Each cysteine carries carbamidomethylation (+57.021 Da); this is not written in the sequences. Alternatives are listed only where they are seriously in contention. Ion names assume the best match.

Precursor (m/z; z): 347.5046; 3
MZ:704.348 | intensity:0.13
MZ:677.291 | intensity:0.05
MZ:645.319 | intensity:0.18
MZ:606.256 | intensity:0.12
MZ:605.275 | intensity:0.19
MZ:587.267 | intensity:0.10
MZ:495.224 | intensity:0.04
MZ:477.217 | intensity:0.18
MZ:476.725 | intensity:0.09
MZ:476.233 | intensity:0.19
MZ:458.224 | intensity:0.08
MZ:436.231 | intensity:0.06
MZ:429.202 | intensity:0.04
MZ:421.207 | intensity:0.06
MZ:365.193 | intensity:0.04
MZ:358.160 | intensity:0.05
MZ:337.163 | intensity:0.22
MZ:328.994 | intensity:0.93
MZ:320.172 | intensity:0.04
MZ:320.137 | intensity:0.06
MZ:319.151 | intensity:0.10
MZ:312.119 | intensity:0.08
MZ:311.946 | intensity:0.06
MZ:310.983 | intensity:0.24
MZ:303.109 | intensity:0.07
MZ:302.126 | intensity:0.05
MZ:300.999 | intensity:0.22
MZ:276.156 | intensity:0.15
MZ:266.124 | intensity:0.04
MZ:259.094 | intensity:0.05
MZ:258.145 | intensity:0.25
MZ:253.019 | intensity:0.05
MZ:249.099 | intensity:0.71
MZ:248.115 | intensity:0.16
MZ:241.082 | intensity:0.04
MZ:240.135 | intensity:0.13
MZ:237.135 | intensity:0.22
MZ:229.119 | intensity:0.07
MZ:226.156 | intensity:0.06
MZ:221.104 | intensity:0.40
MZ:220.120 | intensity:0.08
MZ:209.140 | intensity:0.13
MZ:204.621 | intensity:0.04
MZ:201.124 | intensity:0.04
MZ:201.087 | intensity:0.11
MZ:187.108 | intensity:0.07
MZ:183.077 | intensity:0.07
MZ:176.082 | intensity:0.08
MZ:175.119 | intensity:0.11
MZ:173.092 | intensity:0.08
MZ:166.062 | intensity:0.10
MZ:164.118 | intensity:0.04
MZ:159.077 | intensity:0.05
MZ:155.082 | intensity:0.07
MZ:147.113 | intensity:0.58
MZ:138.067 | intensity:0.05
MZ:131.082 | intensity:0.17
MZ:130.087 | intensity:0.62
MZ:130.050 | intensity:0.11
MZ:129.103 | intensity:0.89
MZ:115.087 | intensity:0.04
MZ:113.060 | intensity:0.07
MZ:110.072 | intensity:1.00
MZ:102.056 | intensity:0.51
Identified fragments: 147.113 y1 +K, 276.156 y2 +E, 476.233 y4 +EA, 605.275 y5 +E, 704.348 y6 +V, 421.207 y7 2+ +H, 337.163 b3 +AQH, 436.231 b4 +V, 129.103 y1-H2O, 130.087 y1-NH3, 258.145 y2-H2O, 458.224 y4-H2O, 587.267 y5-H2O, 476.725 y8-NH3 2+, 183.077 b2-NH3, 319.151 b3-H2O, 320.137 b3-NH3, 677.291 b6-NH3, 358.160 internal VEE, 365.193 internal QHV, 429.202 internal VEEA, 495.224 internal HVEE, 102.056 Imm-E, 110.072 Imm-H
Ranking:
#1 AQHVEEAEK (prob. 99%)
Molecular formula: C43H69N13O17 | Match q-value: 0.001 | Peptide ends: one end was not made by the enzyme | Residues whose order the peaks leave open: A1-Q2, E6-A7

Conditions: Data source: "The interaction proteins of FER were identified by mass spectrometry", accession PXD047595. Organism of origin: Arabidopsis thaliana. The proteins had been digested by trypsin. Instrument: Q Exactive Plus, HCD.